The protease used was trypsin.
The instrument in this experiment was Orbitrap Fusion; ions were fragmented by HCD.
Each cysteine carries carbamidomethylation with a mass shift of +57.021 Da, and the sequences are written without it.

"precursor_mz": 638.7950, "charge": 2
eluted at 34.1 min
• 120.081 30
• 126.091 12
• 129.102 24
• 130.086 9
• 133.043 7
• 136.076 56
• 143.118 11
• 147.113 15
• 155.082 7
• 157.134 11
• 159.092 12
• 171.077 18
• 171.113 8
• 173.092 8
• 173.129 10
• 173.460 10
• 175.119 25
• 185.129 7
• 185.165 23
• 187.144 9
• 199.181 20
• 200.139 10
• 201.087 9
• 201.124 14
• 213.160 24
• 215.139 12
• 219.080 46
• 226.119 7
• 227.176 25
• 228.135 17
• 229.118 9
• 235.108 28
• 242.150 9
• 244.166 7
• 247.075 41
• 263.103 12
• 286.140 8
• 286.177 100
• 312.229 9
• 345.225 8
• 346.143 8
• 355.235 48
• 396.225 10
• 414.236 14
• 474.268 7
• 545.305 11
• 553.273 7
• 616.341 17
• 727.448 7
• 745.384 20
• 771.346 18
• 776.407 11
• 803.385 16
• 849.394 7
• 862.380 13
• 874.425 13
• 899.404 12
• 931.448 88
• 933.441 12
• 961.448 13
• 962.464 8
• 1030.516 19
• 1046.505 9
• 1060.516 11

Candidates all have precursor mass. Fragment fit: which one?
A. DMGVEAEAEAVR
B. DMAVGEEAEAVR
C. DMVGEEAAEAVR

Answer: C

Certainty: very strong
Peaks accounted for: 175.119 y1, 219.080 a2, 247.075 b2, 286.140 int(VGE), 345.225 y3, 346.143 b3, 474.268 y4, 545.305 y5, 616.341 y6, 745.384 y7, 874.425 y8, 931.448 y9, 1030.516 y10